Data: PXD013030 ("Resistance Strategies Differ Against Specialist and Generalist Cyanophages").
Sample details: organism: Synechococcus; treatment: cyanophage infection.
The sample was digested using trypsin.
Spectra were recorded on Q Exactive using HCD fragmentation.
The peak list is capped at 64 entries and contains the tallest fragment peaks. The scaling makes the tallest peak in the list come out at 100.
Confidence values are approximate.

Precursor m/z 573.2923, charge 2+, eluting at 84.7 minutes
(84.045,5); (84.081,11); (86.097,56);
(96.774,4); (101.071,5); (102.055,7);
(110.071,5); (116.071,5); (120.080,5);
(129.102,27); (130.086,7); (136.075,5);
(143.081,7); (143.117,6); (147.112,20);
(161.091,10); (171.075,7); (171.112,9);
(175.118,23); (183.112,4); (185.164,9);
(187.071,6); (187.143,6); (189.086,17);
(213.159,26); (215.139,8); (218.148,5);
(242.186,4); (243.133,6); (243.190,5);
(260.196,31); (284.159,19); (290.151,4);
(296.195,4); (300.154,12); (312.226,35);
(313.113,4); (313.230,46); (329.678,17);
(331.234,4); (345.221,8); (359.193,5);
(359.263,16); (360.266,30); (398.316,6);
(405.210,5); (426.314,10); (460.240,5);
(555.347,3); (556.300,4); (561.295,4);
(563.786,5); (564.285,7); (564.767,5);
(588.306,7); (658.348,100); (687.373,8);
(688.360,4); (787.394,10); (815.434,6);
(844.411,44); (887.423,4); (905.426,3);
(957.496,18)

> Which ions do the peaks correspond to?
  175.12 y1 +R
  405.21 y3 +TE
  561.30 y5 +GV
  658.35 y6 +P
  329.68 y6 2+
  787.39 y7 +E
  844.41 y8 +G
  957.50 y9 +L
  189.09 b2 +ST
  359.19 b4 +LG
  171.08 b2-H2O
  284.16 b3-H2O
  161.09 a2
  564.29 parent-H2O 2+
  143.12 internal-LG-CO
  171.11 internal-LG
  187.07 internal-GE
  187.14 internal-TL-CO
  215.14 internal-TL
  300.15 internal-LGE
  84.05 imm. E-H2O
  86.10 imm. L/I
  102.06 imm. E

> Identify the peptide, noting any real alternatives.
STLGEPGVTER
Probability correct: 99%
Alternatives: -